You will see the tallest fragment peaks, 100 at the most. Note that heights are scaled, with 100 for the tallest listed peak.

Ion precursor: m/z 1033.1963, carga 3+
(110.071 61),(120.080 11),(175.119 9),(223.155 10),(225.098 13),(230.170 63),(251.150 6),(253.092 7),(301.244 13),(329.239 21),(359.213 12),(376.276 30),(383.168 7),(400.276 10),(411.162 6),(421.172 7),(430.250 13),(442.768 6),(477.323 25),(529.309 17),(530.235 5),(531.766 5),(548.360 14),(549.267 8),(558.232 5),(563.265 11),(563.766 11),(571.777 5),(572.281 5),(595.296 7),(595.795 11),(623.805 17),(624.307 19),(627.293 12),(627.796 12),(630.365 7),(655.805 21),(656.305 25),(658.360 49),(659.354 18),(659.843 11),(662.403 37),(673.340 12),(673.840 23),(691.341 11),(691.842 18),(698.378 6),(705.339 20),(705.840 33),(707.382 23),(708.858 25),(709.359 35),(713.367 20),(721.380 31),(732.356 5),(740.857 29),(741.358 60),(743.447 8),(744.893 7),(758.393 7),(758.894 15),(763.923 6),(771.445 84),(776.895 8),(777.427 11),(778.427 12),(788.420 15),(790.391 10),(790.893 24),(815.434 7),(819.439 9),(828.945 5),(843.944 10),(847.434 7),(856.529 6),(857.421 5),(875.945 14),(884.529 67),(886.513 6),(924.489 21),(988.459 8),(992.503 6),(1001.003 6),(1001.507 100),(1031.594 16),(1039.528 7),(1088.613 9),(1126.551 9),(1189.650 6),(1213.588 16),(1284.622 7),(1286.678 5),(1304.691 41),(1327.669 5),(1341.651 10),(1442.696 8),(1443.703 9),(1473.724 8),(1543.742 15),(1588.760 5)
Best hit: (tmt)-VAEELIFGTDHITTGASSDFDNATK(tmt)
Estimated confidence: 0.99
PTMs: a TMT 6/10/11-plex tag on the N-terminus and a TMT 6/10/11-plex tag on K25
Chemical formula: C130[13C]8H215N31[15N]2O47
Precursor mass error: +0.4 ppm
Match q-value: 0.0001
What each peak is:
771.445  b5
884.529  b6
230.170  tag ion
110.071  H immonium
658.360  b4
1304.691  b10
662.403  y4
721.380  b11++
376.276  y1
477.323  y2
329.239  b1
1213.588  y9
1031.594  b7
1543.742  y13
548.360  y3
301.244  a1
777.427  y5
120.080  F immonium
1341.651  y11
400.276  b2
1126.551  y8
1443.703  y12 13C
819.439  b13-H2O++
1088.613  b8
1442.696  y12
743.447  a5
421.172  internal FGTD
630.365  a4
1284.622  y10
1039.528  y7
411.162  internal GTDH
856.529  a6
1286.678  b10-H2O

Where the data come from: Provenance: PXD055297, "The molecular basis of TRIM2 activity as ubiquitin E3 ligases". Organisms in this study: Homo sapiens and Mus musculus. Experimental condition: method: TMT isobaric labelling, high pH reversed-phase fractionation, nanoLC-MS/MS DDA; fraction: fraction 11. Digest: trypsin. Fragmentation technique: HCD.